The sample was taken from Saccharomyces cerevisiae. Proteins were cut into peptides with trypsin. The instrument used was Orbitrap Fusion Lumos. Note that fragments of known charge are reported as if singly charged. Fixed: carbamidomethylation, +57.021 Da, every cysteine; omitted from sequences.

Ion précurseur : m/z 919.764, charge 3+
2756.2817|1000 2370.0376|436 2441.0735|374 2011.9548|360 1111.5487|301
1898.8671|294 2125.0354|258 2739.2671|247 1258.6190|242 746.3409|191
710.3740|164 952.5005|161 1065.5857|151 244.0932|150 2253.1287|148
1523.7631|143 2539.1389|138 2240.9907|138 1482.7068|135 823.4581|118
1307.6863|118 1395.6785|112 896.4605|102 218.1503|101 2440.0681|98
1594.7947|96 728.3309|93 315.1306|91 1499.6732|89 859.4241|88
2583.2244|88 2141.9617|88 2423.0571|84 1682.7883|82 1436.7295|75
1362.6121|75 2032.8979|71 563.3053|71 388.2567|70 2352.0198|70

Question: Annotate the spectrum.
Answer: {"y2+": 218.15, "y4+": 388.26, "y9+": 896.46, "y11+": 1111.55, "y12+": 1258.62, "y13+": 1395.68, "y14+": 1482.71, "y16+": 1682.79, "y18+": 1898.87, "y19+": 2011.95, "y20+": 2125.04, "y21+": 2253.13, "b6+": 746.34, "b7+": 859.42, "b12+": 1362.61, "b13+": 1499.67, "b18+": 2032.90, "b20+": 2240.99, "b21+": 2370.04, "b22+": 2441.07, "b6-H2O+": 728.33, "b21-H2O+": 2352.02, "b22-H2O+": 2423.06}

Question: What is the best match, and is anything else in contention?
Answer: [Acetyl]-MDTDKLISEAESHFSQGNHAEAVAK (confident)

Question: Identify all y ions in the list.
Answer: y2, y4, y9, y11, y12, y13, y14, y16, y18, y19, y20 and y21.

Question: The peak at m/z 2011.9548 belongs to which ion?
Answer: Ion: y19+. m/z: 2011.9548. Corresponds to the last 19 residues (ISEAESHFSQGNHAEAVAK), charge 1+.

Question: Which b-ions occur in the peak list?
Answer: b6, b7, b12, b13, b18, b20, b21 and b22.